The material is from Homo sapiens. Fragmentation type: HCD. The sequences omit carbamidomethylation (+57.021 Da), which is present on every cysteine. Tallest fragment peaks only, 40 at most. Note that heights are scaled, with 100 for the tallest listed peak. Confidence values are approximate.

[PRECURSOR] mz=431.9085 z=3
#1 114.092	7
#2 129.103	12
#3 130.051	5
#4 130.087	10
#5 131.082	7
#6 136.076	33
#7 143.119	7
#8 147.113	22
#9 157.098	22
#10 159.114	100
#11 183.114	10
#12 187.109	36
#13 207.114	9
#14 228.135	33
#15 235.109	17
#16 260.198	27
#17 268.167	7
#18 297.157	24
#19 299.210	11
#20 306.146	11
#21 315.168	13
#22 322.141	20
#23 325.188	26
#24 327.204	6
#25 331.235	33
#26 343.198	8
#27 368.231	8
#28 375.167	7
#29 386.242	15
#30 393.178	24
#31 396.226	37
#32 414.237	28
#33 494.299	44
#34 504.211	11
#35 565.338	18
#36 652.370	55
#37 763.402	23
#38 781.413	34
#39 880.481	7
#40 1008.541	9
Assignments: y1+ 147.113; y2+ 260.198; y3+ 331.235; y4+ 494.299; y5+ 565.338; y6+ 652.370; y7+ 781.413; y8+ 880.481; y10+ 1008.541; b2+ 187.109; b4+ 343.198; b5+ 414.237; y1-H2O+ 129.103; y1-NH3+ 130.087; y7-H2O+ 763.402; b3-H2O+ 268.167; b4-H2O+ 325.188; b5-H2O+ 396.226; a2+ 159.114; a5+ 386.242; internal VG 157.098; internal AY-CO 207.114; internal VGA 228.135; internal AY 235.109; internal AYA 306.146; internal SAY 322.141; internal VVGA 327.204; internal SAYA 393.178; Imm-Y 136.076
Best match: SVVGAVESAYAIK
How sure: almost certain
Mods: none; Calculated monoisotopic mass: 1292.6976 Da; Cleavages seen: 11 of 12; Measured neutral mass: 1292.704 Da